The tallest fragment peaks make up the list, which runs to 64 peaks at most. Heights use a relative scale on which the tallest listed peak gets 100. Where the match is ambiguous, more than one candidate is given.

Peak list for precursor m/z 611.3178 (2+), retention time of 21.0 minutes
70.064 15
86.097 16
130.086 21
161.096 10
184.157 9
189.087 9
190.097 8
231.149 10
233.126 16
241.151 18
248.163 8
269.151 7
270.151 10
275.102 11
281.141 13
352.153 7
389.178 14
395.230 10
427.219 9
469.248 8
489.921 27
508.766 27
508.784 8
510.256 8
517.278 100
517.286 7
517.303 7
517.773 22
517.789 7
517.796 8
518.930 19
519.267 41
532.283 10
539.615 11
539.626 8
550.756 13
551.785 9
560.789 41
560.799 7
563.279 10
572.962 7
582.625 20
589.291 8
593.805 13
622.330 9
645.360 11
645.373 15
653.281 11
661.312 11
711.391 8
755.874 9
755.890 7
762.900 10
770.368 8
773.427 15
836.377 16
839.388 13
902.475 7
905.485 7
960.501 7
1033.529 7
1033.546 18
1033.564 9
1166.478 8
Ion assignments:
* 248.163 = y2 +TK
* 395.230 = y3 +F
* 532.283 = y4 +H
* 645.373 = y5 +I
* 773.427 = y6 +Q
* 1033.546 = y8 +PY
* 517.278 = y8 2+
* 560.789 = y9 2+ +S
* 189.087 = b2 +TS
* 130.086 = y1-NH3
* 508.766 = y8-NH3 2+
* 551.785 = y9-H2O 2+
* 70.064 = immonium P
* 86.097 = immonium L/I
Shortlist:
  TSPYQIHFTK - 0.99
PTMs: none; Chemical formula: C57H84N14O16; Cleavages seen: 7 of 9; Order not fixed by the main ion series: P3-Y4, T9-K10

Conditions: Sampled organism(s): Homo sapiens. Recorded for this sample: run type: pooled QC; method: iterative MS/MS, 8 µl injection, HSA/immunoglobulin depleted. Protease: trypsin. The peptide ions were fragmented by CID.